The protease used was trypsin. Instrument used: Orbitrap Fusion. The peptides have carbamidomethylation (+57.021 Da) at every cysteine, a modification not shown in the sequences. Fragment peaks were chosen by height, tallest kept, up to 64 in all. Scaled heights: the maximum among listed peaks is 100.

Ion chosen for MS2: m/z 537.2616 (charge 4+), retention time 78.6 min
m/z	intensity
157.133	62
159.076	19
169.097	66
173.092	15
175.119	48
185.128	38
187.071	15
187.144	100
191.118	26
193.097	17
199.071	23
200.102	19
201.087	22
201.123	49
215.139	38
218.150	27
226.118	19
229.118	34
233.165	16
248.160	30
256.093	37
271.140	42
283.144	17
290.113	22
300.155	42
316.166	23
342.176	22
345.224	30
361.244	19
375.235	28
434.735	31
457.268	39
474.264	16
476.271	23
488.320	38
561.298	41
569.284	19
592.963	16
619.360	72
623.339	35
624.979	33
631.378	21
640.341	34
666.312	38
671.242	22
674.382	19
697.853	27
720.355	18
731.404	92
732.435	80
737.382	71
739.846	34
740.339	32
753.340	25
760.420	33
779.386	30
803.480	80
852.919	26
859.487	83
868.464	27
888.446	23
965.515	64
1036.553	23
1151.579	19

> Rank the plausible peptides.
GSEPAFYDKDAPHGLSELGR
Est. probability: 99%

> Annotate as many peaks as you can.
175.12 is y1 +R; 345.22 is y3 +LG; 474.26 is y4 +E; 561.30 is y5 +S; 674.38 is y6 +L; 731.40 is y7 +G; 868.46 is y8 +H; 434.74 is y8^2+; 965.52 is y9 +P; 1036.55 is y10 +A; 1151.58 is y11 +D; 640.34 is y12^2+ +K; 697.85 is y13^2+ +D; 779.39 is y14^2+ +Y; 852.92 is y15^2+ +F; 888.45 is y16^2+ +A; 624.98 is y17^3+ +P; 256.09 is b3-H2O; 300.16 is ELG internal; 316.17 is PAF internal